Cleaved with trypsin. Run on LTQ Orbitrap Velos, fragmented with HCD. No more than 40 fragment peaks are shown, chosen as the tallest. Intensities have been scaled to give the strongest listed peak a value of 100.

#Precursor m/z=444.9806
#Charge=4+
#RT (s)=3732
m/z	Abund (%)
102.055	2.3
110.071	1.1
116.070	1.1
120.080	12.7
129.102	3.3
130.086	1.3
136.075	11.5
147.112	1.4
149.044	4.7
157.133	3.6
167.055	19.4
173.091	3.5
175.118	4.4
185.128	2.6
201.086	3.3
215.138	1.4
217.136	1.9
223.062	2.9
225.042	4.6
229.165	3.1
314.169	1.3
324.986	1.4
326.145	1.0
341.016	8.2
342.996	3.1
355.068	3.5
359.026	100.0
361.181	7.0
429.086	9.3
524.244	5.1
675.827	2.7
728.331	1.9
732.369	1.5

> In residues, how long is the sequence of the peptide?
Peptide length = 15 residues.

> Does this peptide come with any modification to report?
Modifications to report: none.

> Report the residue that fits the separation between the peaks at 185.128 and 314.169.
Gap 129.041: glutamate (E), residue mass 129.043.

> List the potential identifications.
LAEISHRLEGFYGER - 99%

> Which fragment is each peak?
* 120.08 = imm F
* 136.08 = imm Y
* 361.18 = y3
* 524.24 = y4
* 175.12 = y1
* 157.13 = a2
* 675.83 = y11²⁺
* 185.13 = b2
* 102.06 = imm E
* 728.33 = y6
* 732.37 = y12²⁺
* 314.17 = b3
* 110.07 = imm H